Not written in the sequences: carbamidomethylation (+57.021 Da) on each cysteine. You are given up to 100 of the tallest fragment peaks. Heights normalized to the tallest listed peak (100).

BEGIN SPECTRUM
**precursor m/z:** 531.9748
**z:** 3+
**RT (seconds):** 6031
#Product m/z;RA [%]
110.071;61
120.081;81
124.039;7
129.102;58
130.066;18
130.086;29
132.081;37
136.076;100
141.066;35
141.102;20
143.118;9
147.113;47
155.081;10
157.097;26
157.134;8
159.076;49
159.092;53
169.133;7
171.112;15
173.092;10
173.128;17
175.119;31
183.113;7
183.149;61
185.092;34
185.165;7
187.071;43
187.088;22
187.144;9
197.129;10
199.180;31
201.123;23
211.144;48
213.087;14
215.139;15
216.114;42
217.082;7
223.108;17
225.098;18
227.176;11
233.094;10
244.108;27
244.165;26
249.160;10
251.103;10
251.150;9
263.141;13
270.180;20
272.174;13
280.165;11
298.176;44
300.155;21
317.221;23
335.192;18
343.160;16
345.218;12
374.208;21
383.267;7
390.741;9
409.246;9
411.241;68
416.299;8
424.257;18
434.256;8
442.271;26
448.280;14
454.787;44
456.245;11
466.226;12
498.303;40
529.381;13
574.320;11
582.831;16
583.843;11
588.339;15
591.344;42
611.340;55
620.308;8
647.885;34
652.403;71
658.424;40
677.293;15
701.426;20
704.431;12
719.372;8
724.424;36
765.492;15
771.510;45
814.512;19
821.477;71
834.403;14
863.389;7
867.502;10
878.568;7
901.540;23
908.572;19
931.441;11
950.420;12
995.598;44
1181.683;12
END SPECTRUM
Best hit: GEILWSHLELLRK (99%)
Mods: none | Elemental formula: C74H120N20O19 | Backbone bonds with an ion: 10 of 12 | Observed mass: 1592.903 Da
Assigned peaks: imm H (110.07), y_1-H2O (129.10), y_1-NH3 (130.09), y_1 (147.11), a_2 (159.08), imm W (159.09), b_2 (187.07), b_3 (300.16), y_3 (416.30), y_7^2 (454.79), y_8^2 (498.30), y_4 (529.38), y_9-NH3^2 (582.83), y_9^2 (591.34), y_10^2 (647.89), y_5 (658.42), y_11^2 (704.43), y_6 (771.51), y_7 (908.57), y_8 (995.60), y_9 (1181.68)

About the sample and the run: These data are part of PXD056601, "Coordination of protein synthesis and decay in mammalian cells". The origin of the sample is Mus musculus. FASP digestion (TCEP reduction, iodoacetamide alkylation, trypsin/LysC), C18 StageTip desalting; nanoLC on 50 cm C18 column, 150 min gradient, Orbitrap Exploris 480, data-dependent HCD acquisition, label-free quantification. Proteins were cut into peptides with trypsin. For these measurements the instrument was Orbitrap Exploris 480 and fragmentation was done by HCD.